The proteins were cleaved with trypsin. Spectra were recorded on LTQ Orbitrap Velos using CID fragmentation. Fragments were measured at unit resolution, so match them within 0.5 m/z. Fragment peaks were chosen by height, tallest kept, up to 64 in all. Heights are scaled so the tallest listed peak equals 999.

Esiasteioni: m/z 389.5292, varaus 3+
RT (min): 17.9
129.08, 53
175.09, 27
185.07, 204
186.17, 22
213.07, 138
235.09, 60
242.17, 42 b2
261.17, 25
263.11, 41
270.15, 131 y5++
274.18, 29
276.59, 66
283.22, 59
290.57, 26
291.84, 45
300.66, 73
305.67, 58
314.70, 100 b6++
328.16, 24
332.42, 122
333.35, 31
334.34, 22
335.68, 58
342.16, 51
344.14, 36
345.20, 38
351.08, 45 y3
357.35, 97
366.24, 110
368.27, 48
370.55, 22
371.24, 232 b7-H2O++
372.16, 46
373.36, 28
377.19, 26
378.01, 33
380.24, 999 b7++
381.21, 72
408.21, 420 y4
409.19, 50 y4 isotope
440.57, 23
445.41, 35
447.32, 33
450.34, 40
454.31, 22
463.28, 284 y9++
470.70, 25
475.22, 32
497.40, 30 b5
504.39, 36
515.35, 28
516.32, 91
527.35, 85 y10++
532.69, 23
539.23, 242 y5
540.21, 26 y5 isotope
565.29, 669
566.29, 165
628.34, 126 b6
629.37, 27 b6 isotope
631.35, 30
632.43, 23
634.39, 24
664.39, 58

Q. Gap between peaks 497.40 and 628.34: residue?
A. The interval measures 130.94 and matches methionine (M), residue mass 131.04.

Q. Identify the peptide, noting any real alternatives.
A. IKPASMMGGM(ox)K
P(correct): 99%

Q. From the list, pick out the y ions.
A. y3, y4, y5, y9 and y10.

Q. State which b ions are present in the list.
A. b2, b5, b6 and b7.

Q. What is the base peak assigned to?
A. The annotation at m/z 380.24 is b7++, which stands for the first 7 residues (IKPASMM), charge 2+.